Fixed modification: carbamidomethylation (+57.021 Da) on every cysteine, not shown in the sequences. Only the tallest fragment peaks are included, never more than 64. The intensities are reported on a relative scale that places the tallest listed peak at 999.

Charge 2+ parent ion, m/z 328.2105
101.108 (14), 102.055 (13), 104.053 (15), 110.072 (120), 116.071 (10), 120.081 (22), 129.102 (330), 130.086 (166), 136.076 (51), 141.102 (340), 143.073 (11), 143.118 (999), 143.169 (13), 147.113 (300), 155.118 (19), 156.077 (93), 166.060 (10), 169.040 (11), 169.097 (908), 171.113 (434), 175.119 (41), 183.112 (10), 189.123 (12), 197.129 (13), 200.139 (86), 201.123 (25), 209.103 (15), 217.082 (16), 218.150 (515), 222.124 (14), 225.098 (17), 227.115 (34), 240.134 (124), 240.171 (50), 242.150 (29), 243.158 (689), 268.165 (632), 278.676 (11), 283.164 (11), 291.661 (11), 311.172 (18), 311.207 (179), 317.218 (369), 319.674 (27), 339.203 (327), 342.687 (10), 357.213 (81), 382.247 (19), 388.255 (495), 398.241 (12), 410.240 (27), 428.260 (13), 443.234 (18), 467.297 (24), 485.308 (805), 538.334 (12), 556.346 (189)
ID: VAPAVAK (confidence 99%)
PTMs: none; Elemental formula: C30H54N8O8; Calculated monoisotopic mass: 654.4065 Da; Mass error: -0.0 ppm; Share of listed intensity explained: 90%; Cleavages seen: 6 of 6; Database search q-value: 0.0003; Observed mass: 654.406 Da
Ions assigned: immonium K (101.108), y1-H2O (129.102), y1-NH3 (130.086), AP-CO internal (141.102), a2 (143.118), y1 (147.113), AP internal (169.097), b2 (171.113), y2-H2O (200.139), y2-NH3 (201.123), y2 (218.150), APA internal (240.134), a3 (240.171), AVA internal (242.150), y5++ (243.158), b3 (268.165), y6++ (278.676), a4 (311.207), y3 (317.218), b4 (339.203), y4 (388.255), y5 (485.308), y6 (556.346)

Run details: The specimen is from Bacillus amyloliquefaciens. The sample: strain: Ba168 (CGMCC 6462); material: culture supernatant proteins; medium: inorganic nitrogen medium (glucose, ammonium sulfate); time: 72 h; extract: ammonium sulfate precipitate, tryptic digest. The proteins had been digested by trypsin. What were the spectra measured on? Q Exactive.